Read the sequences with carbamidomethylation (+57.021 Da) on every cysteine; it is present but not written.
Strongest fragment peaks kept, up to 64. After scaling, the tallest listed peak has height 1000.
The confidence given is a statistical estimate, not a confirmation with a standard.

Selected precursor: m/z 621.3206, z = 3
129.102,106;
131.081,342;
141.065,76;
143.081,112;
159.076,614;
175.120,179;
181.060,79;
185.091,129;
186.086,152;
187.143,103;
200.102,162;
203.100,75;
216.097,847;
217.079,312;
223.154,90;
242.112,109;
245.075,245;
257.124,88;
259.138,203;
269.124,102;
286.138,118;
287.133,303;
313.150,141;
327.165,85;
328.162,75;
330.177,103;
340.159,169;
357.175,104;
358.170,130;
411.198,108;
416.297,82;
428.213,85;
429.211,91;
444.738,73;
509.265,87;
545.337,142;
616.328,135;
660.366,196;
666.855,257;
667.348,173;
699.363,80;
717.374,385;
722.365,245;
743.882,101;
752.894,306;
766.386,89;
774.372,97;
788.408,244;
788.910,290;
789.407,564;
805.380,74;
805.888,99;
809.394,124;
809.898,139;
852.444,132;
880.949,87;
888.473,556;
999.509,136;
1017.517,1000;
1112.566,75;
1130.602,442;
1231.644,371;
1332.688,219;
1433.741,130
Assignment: TGGAAATTTIEVEDEKLR
Match probability: 99%
Modified residues: none; Error: -1.6 ppm; Bond coverage: 16 of 17; Protein: DZF domain-containing protein (zfr-1, E9RKC7); Location: 285-302; Protein's organism: Caenorhabditis elegans; Observed mass: 1860.940 Da; Stretches of unproven order: K16-L17
Interpreted peaks:
129.102,106 [n/a];
131.081,342 [a2];
141.065,76 [b2-H2O];
143.081,112 [internal AA];
159.076,614 [b2];
175.120,179 [y1];
181.060,79 [n/a];
185.091,129 [internal TT-H2O];
186.086,152 [internal GGA];
187.143,103 [n/a];
200.102,162 [internal GAA];
203.100,75 [internal TT];
216.097,847 [b3];
217.079,312 [internal ED-CO];
223.154,90 [n/a];
242.112,109 [n/a];
245.075,245 [internal ED];
257.124,88 [internal GGAA];
259.138,203 [a4];
269.124,102 [b4-H2O];
286.138,118 [n/a];
287.133,303 [b4];
313.150,141 [n/a];
327.165,85 [n/a];
328.162,75 [n/a];
330.177,103 [a5];
340.159,169 [b5-H2O];
357.175,104 [n/a];
358.170,130 [b5];
411.198,108 [b6-H2O];
416.297,82 [y3];
428.213,85 [n/a];
429.211,91 [b6];
444.738,73 [y7++];
509.265,87 [y8++];
545.337,142 [y4];
616.328,135 [y10++];
660.366,196 [y5];
666.855,257 [y11++];
667.348,173 [n/a];
699.363,80 [n/a];
717.374,385 [y12++];
722.365,245 [n/a];
743.882,101 [y13-H2O++];
752.894,306 [y13++];
766.386,89 [n/a];
774.372,97 [n/a];
788.408,244 [y14++];
788.910,290 [y14++ 13C];
789.407,564 [y6];
805.380,74 [n/a];
805.888,99 [n/a];
809.394,124 [n/a];
809.898,139 [n/a];
852.444,132 [y16++];
880.949,87 [y17++];
888.473,556 [y7];
999.509,136 [y8-H2O];
1017.517,1000 [y8];
1112.566,75 [n/a];
1130.602,442 [y9];
1231.644,371 [y10];
1332.688,219 [y11];
1433.741,130 [y12]

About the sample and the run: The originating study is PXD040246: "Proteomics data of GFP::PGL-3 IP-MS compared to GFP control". organism=Caenorhabditis elegans. Sample details: material: embryos; treatment: heat stress (26 °C); extract: GFP-Trap immunoprecipitation. Protease: trypsin. The fragmentation method was HCD, and the measurements were made on Orbitrap Exploris 480.